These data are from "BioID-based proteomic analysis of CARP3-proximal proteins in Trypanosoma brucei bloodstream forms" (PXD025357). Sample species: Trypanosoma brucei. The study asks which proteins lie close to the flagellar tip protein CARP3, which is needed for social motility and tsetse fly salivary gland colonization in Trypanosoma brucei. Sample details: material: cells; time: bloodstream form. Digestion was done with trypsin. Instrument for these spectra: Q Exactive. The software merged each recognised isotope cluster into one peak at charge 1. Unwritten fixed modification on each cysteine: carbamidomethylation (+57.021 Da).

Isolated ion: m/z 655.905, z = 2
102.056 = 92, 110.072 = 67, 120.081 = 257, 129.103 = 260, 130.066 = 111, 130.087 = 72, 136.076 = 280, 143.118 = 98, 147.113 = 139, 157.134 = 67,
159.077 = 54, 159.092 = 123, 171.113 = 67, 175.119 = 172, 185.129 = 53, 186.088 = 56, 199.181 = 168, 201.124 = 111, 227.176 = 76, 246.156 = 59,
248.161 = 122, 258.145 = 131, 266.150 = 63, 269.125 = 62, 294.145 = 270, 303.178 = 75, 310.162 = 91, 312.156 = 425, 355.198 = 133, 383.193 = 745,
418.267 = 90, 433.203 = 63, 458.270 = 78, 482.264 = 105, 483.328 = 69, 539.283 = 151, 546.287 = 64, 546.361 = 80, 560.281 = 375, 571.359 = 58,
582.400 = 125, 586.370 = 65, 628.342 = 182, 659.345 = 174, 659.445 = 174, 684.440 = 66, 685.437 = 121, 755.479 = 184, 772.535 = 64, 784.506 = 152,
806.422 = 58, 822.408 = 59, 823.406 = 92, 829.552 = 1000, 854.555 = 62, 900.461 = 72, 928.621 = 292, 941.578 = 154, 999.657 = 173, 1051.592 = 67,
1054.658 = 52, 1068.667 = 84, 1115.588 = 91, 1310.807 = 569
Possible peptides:
1. (-17.03)-QTVAVGIIKAVTK 99%
Mods: cyclisation to pyroglutamate on the N-terminus
Calculated monoisotopic mass: 1309.7969 Da
Bonds covered: 9 of 12
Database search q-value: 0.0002
Residues whose order the peaks leave open: Q1-V3, A10-V11
Identified fragments: y1-H2O+ (129.10) | y1-NH3+ (130.09) | y1+ (147.11) | y2+ (248.16) | b3-H2O+ (294.15) | b3+ (312.16) | a4+ (355.20) | b4+ (383.19) | y4+ (418.27) | b5+ (482.26) | b6+ (539.28) | y5+ (546.36) | y6+ (659.45) | y7+ (772.54) | y8+ (829.55) | y9+ (928.62) | y10+ (999.66) | p+ (1310.81)